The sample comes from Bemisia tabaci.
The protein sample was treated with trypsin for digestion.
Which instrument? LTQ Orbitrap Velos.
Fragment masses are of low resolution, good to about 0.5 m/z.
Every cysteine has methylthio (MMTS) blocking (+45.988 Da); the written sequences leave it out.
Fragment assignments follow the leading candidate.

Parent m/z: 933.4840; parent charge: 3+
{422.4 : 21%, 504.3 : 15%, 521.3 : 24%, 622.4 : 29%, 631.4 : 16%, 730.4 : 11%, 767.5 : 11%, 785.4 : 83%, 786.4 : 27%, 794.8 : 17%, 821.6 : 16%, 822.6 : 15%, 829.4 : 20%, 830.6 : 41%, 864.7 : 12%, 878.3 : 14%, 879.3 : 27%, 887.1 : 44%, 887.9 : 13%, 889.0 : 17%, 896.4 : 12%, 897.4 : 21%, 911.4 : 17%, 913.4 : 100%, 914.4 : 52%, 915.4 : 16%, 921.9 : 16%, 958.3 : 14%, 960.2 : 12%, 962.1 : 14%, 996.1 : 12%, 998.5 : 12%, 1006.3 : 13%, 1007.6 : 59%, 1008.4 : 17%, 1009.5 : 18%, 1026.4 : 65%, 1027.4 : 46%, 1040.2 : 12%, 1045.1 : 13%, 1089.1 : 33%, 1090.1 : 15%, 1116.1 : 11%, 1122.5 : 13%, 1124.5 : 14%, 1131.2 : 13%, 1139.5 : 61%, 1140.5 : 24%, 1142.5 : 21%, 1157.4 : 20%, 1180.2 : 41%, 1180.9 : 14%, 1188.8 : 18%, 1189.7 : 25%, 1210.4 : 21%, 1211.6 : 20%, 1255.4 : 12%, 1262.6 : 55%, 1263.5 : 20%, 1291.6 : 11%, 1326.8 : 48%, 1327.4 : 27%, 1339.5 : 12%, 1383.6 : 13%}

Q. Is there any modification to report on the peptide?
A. The answer is no.

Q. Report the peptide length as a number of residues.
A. Residue count: 24.

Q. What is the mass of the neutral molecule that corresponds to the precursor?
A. Result 2797.430 Da; calc: (m/z − 1.00728) × 3.

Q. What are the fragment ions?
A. 521.3 [y5+]; 622.4 [y6+ +T]; 785.4 [y7+ +Y]; 913.4 [y8+ +Q]; 1026.4 [y9+ +L]; 1339.5 [y12+ +EAL]; 897.4 [y16++]; 631.4 [b5+]; 1006.3 [b8+ +PDY]; 730.4 [b12++]; 794.8 [b13++ +E]; 830.6 [b14++ +A]; 887.1 [b15++ +L]; 1007.6 [b17++ +LQ]; 1089.1 [b18++ +Y]; 1291.6 [b22++]; 1326.8 [b23++ +A]; 1009.5 [y9-NH3+]; 1122.5 [y10-NH3+]; 998.5 [b17-H2O++]; 1180.2 [b20-H2O++]; 422.4 [b7++ or y4+]; 1139.5 [y10+ or b19++]; 1262.6 [b21++ or y22++]; 786.4 [y7+ M+1]; 914.4 [y8+ M+1]; 1027.4 [y9+ M+1]

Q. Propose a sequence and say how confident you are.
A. QFNIKPDYPQEVEALLQYTVFGAK
Match confidence: 0.99

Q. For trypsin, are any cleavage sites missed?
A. Count: 0.

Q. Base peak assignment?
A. m/z 913.4 = y8+; the last 8 residues (QYTVFGAK), charge 1+.

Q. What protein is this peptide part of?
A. Vitellogenin (V9HZ14), residues 1097 to 1120; it is shared, with other genes numbering 4.